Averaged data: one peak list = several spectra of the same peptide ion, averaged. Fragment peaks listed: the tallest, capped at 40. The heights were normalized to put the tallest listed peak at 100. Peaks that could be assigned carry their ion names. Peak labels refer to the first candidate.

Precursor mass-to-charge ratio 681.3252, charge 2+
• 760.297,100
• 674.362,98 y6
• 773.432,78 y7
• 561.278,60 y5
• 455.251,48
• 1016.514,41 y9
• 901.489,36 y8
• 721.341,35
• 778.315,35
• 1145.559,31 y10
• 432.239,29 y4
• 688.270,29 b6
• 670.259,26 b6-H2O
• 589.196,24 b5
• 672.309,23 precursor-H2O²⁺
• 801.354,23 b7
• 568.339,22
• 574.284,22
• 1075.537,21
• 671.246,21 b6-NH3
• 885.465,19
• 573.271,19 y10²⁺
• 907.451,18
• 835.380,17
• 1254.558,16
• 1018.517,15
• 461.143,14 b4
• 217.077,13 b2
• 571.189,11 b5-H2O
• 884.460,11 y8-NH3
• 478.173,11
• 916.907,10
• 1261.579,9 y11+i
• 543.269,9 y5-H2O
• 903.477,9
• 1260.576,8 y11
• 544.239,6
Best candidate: TDEDQVIEGLDK (firm)
Mods: none
Calculated monoisotopic mass: 1360.6358 Da
Bonds covered: 8 of 11
Residues whose order the peaks leave open: G9-K12

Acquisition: The sample was prepared from Zea mays. Fragmented by CID.